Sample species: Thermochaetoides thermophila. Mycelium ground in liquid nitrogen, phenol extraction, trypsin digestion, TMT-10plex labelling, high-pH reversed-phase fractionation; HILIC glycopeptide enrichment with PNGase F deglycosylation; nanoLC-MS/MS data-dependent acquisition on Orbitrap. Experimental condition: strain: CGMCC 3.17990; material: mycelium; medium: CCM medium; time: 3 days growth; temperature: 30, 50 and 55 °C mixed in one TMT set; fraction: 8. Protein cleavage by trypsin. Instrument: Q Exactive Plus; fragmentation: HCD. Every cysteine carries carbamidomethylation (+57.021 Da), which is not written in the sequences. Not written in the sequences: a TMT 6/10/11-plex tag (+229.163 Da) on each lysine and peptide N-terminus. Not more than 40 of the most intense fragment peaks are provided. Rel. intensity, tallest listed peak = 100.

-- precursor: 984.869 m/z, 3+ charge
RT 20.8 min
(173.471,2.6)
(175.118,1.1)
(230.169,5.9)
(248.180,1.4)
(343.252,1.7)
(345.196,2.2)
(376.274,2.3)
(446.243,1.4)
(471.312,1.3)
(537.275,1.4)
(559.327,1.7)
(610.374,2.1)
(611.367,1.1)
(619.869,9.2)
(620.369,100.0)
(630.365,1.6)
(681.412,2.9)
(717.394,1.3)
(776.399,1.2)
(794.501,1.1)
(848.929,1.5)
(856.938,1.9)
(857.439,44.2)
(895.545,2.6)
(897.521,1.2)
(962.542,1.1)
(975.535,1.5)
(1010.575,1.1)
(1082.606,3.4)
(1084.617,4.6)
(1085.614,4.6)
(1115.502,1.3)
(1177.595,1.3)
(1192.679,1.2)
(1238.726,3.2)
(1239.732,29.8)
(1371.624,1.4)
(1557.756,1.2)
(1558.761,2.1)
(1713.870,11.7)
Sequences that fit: {"LQQGASYAEQ(deam)FSRDPITGGRALK": "very weak", "LQQGASYAEQFSRDPITGGRALK as its M+1 isotope": "very weak"}
Deamidation and a 13C precursor both add about 1 Da.
Neutral mass: 2951.585 Da
Annotated peaks for the leading candidate:
- 230.169: tag ion
- 343.252: b1
- 376.274: y1
- 471.312: b2
- 619.869: y10-H2O^2+
- 620.369: y10-NH3^2+
- 848.929: b13^2+
- 1177.595: b9
- 1238.726: y10-H2O
- 1239.732: y10-NH3